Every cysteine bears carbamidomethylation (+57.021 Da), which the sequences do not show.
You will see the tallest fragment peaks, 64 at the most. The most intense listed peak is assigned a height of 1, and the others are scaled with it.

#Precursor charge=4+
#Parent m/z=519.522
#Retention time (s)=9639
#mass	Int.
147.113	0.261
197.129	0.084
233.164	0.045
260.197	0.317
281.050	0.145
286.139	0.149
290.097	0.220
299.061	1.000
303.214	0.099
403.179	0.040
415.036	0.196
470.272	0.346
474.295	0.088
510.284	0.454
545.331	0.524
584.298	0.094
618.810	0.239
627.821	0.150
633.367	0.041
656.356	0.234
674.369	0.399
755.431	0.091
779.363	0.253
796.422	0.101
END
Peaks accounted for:
147.11	y1 +K
260.20	y2 +L
474.30	y4 +DV
545.33	y5 +A
674.37	y6 +E
290.10	b3 +SSD
403.18	b4 +L
584.30	b11 2+
627.82	b12 2+ +S
656.36	y6-H2O
618.81	b12-H2O 2+
286.14	internal ADV
Possible sequences: {"SSDLIKHVTDASFEADVLK": "secure, 99%"}
Explained intensity: 49%
Bond coverage: 9 of 18
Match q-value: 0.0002
Protein: Thioredoxin (trxA, Q88CG6)
Protein positions: 2-20
Organism: Pseudomonas putida
Neutral mass: 2074.059 Da

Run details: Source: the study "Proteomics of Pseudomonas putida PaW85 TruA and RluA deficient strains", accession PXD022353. The biological source of the sample is Pseudomonas putida KT2440. Recorded for this sample: strain: PaW85 (KT2440 isogenic); material: whole cells; genotype: truA deletion; medium: M9 glucose + casamino acids; time: mid-log phase. Peptides were produced with trypsin as the protease. Source instrument: LTQ Orbitrap XL.